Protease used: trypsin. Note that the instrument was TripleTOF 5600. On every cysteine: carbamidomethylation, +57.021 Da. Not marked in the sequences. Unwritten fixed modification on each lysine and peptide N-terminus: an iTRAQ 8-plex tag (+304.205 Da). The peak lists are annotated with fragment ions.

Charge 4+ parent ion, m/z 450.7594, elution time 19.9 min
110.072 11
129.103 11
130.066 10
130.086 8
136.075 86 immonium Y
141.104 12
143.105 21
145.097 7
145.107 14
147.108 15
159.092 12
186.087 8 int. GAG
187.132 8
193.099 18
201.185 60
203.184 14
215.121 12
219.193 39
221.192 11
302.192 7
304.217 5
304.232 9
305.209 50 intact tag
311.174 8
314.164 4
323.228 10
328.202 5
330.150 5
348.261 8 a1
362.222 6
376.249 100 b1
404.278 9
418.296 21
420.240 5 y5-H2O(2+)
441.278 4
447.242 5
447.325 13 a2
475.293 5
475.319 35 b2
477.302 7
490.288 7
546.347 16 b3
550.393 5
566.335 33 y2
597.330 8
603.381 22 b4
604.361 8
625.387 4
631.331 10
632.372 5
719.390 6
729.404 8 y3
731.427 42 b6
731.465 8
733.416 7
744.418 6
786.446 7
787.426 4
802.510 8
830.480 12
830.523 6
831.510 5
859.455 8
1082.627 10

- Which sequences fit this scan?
  AVAGAGVLAGYDK
Confidence: 99%

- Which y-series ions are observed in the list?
  y2 and y3.